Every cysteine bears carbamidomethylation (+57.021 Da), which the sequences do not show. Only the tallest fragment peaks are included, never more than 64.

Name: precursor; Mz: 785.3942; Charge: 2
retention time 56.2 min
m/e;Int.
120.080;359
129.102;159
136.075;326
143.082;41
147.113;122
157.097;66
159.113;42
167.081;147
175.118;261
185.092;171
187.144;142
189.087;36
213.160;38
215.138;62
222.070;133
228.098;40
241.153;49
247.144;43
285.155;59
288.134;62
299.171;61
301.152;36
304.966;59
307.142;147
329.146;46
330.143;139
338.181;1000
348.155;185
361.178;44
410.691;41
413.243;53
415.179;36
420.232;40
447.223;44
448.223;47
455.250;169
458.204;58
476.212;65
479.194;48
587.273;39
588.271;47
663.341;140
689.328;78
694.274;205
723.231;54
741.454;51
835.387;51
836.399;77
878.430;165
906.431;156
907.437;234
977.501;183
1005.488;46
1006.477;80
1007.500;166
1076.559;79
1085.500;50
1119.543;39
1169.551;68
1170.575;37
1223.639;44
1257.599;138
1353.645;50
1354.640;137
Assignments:
m/z 175.118: y1 +R
m/z 338.181: y2 +Y
m/z 663.341: y5 +PLN(deam)
m/z 878.430: y7 +SQ
m/z 977.501: y8 +V
m/z 1076.559: y9 +V
m/z 1223.639: y10 +F
m/z 189.087: b2 +ST
m/z 907.437: b9
m/z 228.098: b3-H2O
m/z 329.146: b4-H2O
m/z 476.212: b5-H2O
m/z 247.144: int(FV)
m/z 120.080: immonium F
m/z 136.075: immonium Y
Top hit: STGTFVVSQPLN(deam)YR, probability 0.99
Explained intensity: 43%; Precursor neutral mass: 1568.774 Da

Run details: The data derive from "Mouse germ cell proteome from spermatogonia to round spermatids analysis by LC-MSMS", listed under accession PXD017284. The sample is from Mus musculus. Enzyme used for proteolysis: trypsin. Instrument and fragmentation method: Q Exactive HF, HCD.